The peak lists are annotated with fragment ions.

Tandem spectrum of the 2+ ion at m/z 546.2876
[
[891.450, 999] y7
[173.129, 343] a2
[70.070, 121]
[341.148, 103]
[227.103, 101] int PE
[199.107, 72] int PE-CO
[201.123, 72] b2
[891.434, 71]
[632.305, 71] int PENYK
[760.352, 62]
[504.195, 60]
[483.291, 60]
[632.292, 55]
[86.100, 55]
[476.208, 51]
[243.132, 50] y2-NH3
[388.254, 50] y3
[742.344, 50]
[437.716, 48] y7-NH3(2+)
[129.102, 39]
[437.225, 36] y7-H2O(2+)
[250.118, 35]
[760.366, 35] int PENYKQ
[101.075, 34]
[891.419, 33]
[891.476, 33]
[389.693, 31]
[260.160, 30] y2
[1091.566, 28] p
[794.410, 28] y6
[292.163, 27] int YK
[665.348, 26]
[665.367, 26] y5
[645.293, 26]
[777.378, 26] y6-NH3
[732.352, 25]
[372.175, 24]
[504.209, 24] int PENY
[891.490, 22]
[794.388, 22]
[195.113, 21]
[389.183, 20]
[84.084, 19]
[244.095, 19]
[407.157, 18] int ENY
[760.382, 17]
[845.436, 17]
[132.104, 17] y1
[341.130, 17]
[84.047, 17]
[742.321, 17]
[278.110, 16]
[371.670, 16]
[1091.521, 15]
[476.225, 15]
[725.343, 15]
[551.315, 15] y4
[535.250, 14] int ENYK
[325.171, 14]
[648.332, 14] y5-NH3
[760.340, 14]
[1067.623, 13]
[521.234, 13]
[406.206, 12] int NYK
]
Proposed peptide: SLPENYKQL
Chance of being right: 99%
Mods: none; Monoisotopic mass: 1090.5659 Da; Mass error: -4.8 ppm; Intensity explained: 62%; Backbone bonds with an ion: 7 of 8; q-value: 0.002; Protein: CD48 antigen (CD48, P09326); Taxon: Homo sapiens

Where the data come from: The sample was sourced from Homo sapiens. These are peptides measured without any protease digest. Instrument used: TripleTOF 5600.